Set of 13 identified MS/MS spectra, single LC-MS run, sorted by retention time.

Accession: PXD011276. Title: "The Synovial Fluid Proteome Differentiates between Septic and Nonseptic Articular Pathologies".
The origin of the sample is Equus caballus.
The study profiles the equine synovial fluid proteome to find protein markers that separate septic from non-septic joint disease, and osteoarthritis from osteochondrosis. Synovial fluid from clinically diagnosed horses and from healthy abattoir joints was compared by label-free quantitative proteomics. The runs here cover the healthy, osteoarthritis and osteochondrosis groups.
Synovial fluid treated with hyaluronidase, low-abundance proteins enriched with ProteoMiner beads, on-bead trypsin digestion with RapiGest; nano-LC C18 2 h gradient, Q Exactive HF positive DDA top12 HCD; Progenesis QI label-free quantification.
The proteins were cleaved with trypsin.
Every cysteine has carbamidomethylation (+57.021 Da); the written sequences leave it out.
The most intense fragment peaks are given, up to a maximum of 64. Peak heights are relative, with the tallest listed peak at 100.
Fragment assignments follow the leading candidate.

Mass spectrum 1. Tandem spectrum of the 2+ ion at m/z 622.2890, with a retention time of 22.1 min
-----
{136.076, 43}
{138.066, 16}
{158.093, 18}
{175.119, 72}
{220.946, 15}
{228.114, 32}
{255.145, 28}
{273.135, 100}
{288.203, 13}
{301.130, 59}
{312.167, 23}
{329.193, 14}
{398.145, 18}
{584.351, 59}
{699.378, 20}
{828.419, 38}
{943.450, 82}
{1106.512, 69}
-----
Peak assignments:
y(1)+ +R: 175.119
y(3)+ +GP: 329.193
y(6)+ +AAI: 584.351
y(7)+ +D: 699.378
y(8)+ +E: 828.419
y(9)+ +D: 943.450
y(10)+ +Y: 1106.512
b(2)+ +HY: 301.130
y(1)-NH3+: 158.093
y(2)-NH3+: 255.145
y(3)-NH3+: 312.167
b(3)-H2O+: 398.145
a(2)+: 273.135
Imm-Y: 136.076
Hits:
1. HYDEDAAIGPR, confident, 99%
Mass error: +0.4 ppm

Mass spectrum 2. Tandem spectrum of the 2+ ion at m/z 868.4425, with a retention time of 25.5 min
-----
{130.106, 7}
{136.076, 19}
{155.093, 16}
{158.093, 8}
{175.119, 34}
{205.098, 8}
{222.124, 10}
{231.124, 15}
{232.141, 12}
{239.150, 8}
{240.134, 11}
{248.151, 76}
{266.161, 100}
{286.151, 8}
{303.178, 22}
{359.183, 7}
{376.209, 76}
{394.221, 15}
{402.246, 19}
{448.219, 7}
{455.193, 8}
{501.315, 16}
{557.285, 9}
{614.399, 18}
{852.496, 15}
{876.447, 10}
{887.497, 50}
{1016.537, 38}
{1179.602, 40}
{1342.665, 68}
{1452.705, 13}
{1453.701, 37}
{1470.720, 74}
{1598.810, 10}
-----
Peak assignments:
y(1)+ +R: 175.119
y(2)+ +G: 232.141
y(3)+ +A: 303.178
y(4)+ +V: 402.246
y(5)+ +V: 501.315
y(6)+ +I: 614.399
y(9)+ +GSE: 887.497
y(10)+ +E: 1016.537
y(11)+ +Y: 1179.602
y(12)+ +Y: 1342.665
y(13)+ +Q: 1470.720
y(14)+ +K: 1598.810
b(2)+ +HK: 266.161
b(3)+ +Q: 394.221
b(4)+ +Y: 557.285
y(1)-NH3+: 158.093
y(3)-NH3+: 286.151
y(13)-H2O+: 1452.705
y(13)-NH3+: 1453.701
b(2)-H2O+: 248.151
b(3)-H2O+: 376.209
internal QYY: 455.193
Imm-Y: 136.076
Hits:
1. HKQYYEGSEIVVAGR, confident, 99%
Mass error: +0.9 ppm; Taxon: Equus caballus

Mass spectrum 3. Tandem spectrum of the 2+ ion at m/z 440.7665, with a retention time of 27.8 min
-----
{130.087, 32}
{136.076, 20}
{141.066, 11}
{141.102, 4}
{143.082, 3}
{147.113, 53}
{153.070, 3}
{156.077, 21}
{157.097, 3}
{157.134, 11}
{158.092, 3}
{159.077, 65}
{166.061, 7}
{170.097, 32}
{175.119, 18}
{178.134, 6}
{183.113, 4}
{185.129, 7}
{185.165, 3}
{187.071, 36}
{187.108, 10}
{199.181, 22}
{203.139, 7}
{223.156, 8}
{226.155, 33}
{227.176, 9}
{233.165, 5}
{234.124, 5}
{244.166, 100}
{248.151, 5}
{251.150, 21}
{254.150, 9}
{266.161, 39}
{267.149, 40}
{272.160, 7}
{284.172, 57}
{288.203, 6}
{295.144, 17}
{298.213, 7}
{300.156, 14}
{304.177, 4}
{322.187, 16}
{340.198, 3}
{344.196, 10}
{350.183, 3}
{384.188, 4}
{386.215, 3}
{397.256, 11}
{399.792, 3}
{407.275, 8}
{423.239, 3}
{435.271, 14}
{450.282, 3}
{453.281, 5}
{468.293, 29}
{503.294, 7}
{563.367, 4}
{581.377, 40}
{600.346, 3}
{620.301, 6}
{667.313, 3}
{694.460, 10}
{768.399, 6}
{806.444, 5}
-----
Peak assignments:
y(1)+ +K: 147.113
y(2)+ +H: 284.172
y(3)+ +I: 397.256
y(4)+ +A: 468.293
y(5)+ +L: 581.377
y(6)+ +I: 694.460
b(2)+ +DA: 187.071
b(3)+ +I: 300.156
y(1)-NH3+: 130.087
y(2)-H2O+: 266.161
y(4)-H2O+: 450.282
a(2)+: 159.077
a(3)+: 272.160
internal AI-CO: 157.134
internal AI: 185.129
internal IL-CO: 199.181
internal IH-CO: 223.156
internal IL: 227.176
internal IH: 251.150
internal AIL: 298.213
internal AIH: 322.187
internal LAIH: 435.271
Hits:
1. DAILAIHK, confident, 99%
Mass error: +0.7 ppm; Taxon: Equus caballus

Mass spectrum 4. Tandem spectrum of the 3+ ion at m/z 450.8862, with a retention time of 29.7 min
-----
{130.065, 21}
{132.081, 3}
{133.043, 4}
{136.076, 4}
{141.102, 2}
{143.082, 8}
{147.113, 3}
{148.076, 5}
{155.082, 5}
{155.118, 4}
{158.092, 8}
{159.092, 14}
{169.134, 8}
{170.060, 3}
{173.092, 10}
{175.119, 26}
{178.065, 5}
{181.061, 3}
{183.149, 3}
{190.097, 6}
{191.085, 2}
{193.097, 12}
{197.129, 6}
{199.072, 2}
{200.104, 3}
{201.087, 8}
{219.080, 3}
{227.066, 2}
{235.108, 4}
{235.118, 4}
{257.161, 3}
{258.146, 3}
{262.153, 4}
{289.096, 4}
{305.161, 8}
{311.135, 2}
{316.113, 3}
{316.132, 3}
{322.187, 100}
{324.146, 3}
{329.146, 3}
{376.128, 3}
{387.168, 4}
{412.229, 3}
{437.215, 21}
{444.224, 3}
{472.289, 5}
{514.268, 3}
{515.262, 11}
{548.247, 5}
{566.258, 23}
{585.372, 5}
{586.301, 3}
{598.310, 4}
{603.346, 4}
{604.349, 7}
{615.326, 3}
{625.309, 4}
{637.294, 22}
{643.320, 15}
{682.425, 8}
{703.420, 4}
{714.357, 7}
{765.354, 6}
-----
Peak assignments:
y(1)+ +R: 175.119
y(2)+ +F: 322.187
y(3)+ +D: 437.215
y(4)+ +E: 566.258
y(5)+ +A: 637.294
y(7)+ +GA: 765.354
b(2)++ +KW: 158.092
b(3)+ +E: 444.224
b(4)+ +A: 515.262
b(5)+ +A: 586.301
b(6)+ +G: 643.320
b(7)+ +A: 714.357
y(2)-NH3+: 305.161
y(4)-H2O+: 548.247
b(6)-H2O+: 625.309
a(6)+: 615.326
internal AA: 143.082
internal EA-CO: 173.092
internal AAG: 200.104
internal EA: 201.087
internal AED: 316.113
internal WE: 316.132
internal EAAG: 329.146
internal WEA: 387.168
Imm-W: 159.092
Hits:
1. KWEAAGAAEDFR, confident, 99%
Mass error: +0.3 ppm; Taxon: Equus caballus

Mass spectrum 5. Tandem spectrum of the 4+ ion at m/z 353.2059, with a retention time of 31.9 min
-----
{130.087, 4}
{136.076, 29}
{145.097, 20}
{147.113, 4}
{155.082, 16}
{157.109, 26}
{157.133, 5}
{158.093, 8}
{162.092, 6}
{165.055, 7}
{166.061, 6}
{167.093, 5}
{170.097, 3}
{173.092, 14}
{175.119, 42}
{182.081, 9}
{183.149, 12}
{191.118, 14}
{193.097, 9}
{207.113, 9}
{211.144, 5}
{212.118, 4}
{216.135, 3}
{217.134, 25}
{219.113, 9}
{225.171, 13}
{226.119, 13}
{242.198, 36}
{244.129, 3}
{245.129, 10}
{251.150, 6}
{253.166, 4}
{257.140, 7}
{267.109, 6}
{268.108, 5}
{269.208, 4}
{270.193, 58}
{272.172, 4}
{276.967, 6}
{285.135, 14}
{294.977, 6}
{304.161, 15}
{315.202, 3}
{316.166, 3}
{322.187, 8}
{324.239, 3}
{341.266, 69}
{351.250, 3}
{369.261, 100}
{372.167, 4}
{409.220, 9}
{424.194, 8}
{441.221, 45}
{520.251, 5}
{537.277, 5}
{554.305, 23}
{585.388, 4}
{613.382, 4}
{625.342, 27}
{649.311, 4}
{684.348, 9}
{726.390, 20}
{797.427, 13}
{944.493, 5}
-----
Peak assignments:
y(1)+ +R: 175.119
y(2)+ +E: 304.161
y(3)+ +H: 441.221
y(4)+ +L: 554.305
y(5)+ +A: 625.342
y(6)+ +T: 726.390
y(7)+ +A: 797.427
y(8)+ +F: 944.493
b(2)+ +RL: 270.193
b(3)+ +V: 369.261
b(5)+ +PF: 613.382
y(1)-H2O+: 157.109
y(1)-NH3+: 158.093
y(3)-NH3+: 424.194
y(4)-NH3+: 537.277
b(2)-NH3+: 253.166
b(3)-H2O+: 351.250
a(2)+: 242.198
a(3)+: 341.266
a(5)+: 585.388
internal AT-CO: 145.097
internal AT-H2O: 155.082
internal AT: 173.092
internal FA-CO: 191.118
internal PF-CO: 217.134
internal FA: 219.113
internal ATA-H2O: 226.119
internal ATA: 244.129
internal PF: 245.129
internal LH: 251.150
internal HE: 267.109
internal PFA: 316.166
internal ALH: 322.187
Hits:
1. RLVPFATALHER, confident, 99%
Mass error: +0.4 ppm; Taxon: Equus caballus

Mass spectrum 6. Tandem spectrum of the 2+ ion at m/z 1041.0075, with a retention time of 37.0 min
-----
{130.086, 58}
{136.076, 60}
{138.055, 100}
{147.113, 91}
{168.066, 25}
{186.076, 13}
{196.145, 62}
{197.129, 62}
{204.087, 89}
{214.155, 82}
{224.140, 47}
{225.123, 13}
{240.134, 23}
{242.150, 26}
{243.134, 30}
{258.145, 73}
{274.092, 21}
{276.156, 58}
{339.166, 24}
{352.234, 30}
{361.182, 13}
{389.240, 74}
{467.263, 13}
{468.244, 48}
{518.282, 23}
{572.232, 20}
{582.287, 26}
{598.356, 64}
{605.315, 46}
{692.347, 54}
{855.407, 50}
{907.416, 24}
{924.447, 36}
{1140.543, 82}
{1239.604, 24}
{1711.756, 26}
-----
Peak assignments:
y(1)+ +K: 147.113
y(2)+ +E: 276.156
y(3)+ +L: 389.240
y(4)+ +E: 518.282
y(5)+ +S: 605.315
y(6)+ +S: 692.347
y(7)+ +Y: 855.407
y(10)+ +VGE: 1140.543
y(11)+ +V: 1239.604
y(15)+: 1711.756
b(2)+ +QL: 242.150
y(1)-NH3+: 130.086
y(2)-H2O+: 258.145
b(2)-H2O+: 224.140
b(2)-NH3+: 225.123
b(3)-H2O+: 352.234
b(4)-H2O+: 467.263
b(4)-NH3+: 468.244
b(5)-NH3+: 582.287
b(8)-NH3+: 924.447
a(2)+: 214.155
internal EL: 243.134
Imm-Y: 136.076
Hits:
1. QLKDNENVVGEYSSELEK, confident, 99%
Mass error: +2.1 ppm; Taxon: Equus caballus

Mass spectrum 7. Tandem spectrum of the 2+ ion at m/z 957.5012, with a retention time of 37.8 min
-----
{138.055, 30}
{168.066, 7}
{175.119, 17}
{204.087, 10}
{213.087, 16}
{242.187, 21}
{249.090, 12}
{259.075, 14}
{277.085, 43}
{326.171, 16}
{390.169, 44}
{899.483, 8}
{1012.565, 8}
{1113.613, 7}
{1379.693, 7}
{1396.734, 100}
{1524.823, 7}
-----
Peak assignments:
y(1)+ +R: 175.119
y(7)+: 899.483
y(8)+ +L: 1012.565
y(9)+ +T: 1113.613
y(12)+ +PGE: 1396.734
y(13)+ +K: 1524.823
b(2)+ +M(ox)E: 277.085
b(3)+ +L: 390.169
y(12)-NH3+: 1379.693
b(2)-CH4SO+: 213.087
b(2)-H2O+: 259.075
b(3)-CH4SO+: 326.171
a(2)+: 249.090
internal LK: 242.187
Hits:
1. M(ox)ELKPGETLNVNFHLR, fairly confident, 90%
Mass error: +2.6 ppm; Taxon: Equus caballus

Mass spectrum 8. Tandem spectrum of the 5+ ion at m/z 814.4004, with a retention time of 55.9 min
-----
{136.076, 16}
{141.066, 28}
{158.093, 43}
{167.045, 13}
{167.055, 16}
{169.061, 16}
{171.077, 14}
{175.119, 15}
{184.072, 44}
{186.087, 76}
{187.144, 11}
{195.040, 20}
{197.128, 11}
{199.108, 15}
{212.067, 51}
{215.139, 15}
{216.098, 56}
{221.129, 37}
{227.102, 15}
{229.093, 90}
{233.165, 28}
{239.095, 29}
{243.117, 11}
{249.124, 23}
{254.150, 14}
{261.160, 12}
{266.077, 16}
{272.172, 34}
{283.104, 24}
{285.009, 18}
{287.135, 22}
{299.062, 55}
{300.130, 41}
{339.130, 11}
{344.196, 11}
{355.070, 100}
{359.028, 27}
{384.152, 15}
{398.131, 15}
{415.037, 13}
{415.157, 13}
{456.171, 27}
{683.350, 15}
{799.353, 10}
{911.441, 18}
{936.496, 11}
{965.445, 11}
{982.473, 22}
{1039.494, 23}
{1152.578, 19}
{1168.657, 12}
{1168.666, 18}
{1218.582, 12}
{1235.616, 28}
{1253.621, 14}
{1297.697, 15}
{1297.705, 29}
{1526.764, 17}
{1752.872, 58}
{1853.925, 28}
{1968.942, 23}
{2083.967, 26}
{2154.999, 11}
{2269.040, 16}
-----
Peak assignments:
y(1)+ +R: 175.119
y(2)+ +P: 272.172
y(9)+: 1168.666
y(10)+ +E: 1297.705
y(12)+ +ND: 1526.764
y(14)+ +PE: 1752.872
y(15)+ +T: 1853.925
y(16)+ +D: 1968.942
y(17)+ +D: 2083.967
y(18)+ +A: 2154.999
y(19)+ +N: 2269.040
b(2)+ +NN: 229.093
b(3)+ +A: 300.130
b(4)+ +D: 415.157
b(8)+: 911.441
b(9)+ +A: 982.473
b(10)+ +G: 1039.494
b(11)+ +L: 1152.578
b(12)+ +T: 1253.621
y(1)-NH3+: 158.093
b(2)-NH3+: 212.067
b(3)-NH3+: 283.104
b(4)-NH3+: 398.131
b(9)-NH3+: 965.445
b(12)-H2O+: 1235.616
internal NA: 186.087
internal LT-CO: 187.144
internal LT-H2O: 197.128
internal TP: 199.108
internal LT: 215.139
internal TN: 216.098
internal TF-CO: 221.129
internal PE: 227.102
internal FL-CO: 233.165
internal TF: 249.124
internal FL: 261.160
internal TNA: 287.135
internal PEND: 456.171
Hits:
1. NNADVFHLAGLTFLTNANADDTPENDEPCKEILRPR, confident, 99%
Mass error: +5.2 ppm; Taxon: Equus caballus

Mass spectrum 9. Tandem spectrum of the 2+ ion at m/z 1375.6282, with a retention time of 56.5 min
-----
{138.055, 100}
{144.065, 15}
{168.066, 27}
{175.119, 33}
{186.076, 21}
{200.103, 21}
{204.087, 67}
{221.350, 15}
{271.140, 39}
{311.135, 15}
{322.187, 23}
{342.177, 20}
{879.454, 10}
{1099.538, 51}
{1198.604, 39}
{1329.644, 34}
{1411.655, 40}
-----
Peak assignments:
y(1)+ +R: 175.119
y(2)+ +F: 322.187
y(7)+: 879.454
y(9)+ +GY: 1099.538
y(10)+ +V: 1198.604
y(11)+ +M: 1329.644
b(3)+ +AAQ: 271.140
b(4)+ +A: 342.177
internal AQ: 200.103
Hits:
1. AAQAQGQSCEYNLMVGYQCGLVFR, fairly confident, 90%
Mass error: +0.3 ppm; Taxon: Equus caballus

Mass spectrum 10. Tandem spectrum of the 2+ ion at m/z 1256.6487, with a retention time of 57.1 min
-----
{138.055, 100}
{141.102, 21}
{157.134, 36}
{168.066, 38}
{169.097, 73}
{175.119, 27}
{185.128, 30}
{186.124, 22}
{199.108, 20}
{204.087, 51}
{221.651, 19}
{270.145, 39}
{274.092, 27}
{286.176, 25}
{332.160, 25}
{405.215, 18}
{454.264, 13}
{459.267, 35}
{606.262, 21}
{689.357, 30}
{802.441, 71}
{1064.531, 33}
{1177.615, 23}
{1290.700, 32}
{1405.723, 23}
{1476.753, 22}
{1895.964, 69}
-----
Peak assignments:
y(1)+ +R: 175.119
y(4)+ +GNL: 459.267
y(6)+ +TE: 689.357
y(7)+ +I: 802.441
y(9)+ +FD: 1064.531
y(10)+ +I: 1177.615
y(11)+ +I: 1290.700
y(12)+ +D: 1405.723
y(13)+ +A: 1476.753
y(17)+: 1895.964
b(2)+ +AI: 185.128
b(3)+ +T: 286.176
b(5)+ +PA: 454.264
a(2)+: 157.134
internal PA-CO: 141.102
internal PA: 169.097
internal TP: 199.108
internal TPA: 270.145
internal PAY: 332.160
internal PANHAD: 606.262
Hits:
1. AITPAYPANHADIIFDITEGNLR, confident, 99%
Mass error: +2.8 ppm; Taxon: Equus caballus

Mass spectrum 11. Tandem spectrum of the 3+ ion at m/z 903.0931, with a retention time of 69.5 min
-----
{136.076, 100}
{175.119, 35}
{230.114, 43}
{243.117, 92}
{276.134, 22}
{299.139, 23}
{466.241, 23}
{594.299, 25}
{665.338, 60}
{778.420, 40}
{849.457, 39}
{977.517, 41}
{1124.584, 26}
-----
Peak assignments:
y(1)+ +R: 175.119
y(3)+ +YQ: 466.241
y(4)+ +Q: 594.299
y(5)+ +A: 665.338
y(6)+ +L: 778.420
y(7)+ +A: 849.457
y(8)+ +Q: 977.517
y(9)+ +F: 1124.584
a(2)+: 299.139
internal TQ: 230.114
internal FQ: 276.134
Imm-Y: 136.076
Hits:
1. YYGGGYGSTQATFMVFQALAQYQR, fairly confident, 90%
Mass error: +1.4 ppm; Taxon: Equus caballus

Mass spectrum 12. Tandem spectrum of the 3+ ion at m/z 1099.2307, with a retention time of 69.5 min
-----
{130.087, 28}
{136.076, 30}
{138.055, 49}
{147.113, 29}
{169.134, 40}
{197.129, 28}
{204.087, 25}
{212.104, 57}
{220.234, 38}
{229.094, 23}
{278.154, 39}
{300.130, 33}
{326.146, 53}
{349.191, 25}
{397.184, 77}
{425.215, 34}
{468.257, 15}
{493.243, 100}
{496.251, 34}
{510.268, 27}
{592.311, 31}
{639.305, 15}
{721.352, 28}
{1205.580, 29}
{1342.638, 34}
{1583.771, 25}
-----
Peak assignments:
y(1)+ +K: 147.113
y(2)+ +M: 278.154
y(3)+ +A: 349.191
y(5)+ +GS: 493.243
y(6)+ +V: 592.311
y(7)+ +E: 721.352
y(11)+: 1205.580
y(12)+ +H: 1342.638
y(14)+ +LQ: 1583.771
b(2)+ +VP: 197.129
b(4)+ +NN: 425.215
b(5)+ +A: 496.251
y(1)-NH3+: 130.087
a(2)+: 169.134
a(5)+: 468.257
internal PN: 212.104
internal NN: 229.094
internal NNA: 300.130
internal PNN: 326.146
internal PNNA: 397.184
internal PNNAL: 510.268
internal PNNALE: 639.305
Imm-Y: 136.076
Hits:
1. VPNNALEGLENLTALYLQHNEIQEVGSAMK, fairly confident, 90%
Mass error: +4.5 ppm; Taxon: Equus caballus

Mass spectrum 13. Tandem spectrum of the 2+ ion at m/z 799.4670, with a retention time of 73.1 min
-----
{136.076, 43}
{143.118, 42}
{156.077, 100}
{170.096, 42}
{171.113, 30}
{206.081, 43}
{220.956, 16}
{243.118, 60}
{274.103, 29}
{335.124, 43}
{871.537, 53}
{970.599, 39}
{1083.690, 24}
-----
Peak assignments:
y(8)+: 871.537
y(9)+ +V: 970.599
y(10)+ +L: 1083.690
b(2)+ +AV: 171.113
a(2)+: 143.118
internal SAD: 274.103
Hits:
1. AVSADALVSALQLLAR, fairly confident, 90%
Mass error: -0.3 ppm; Taxon: Equus caballus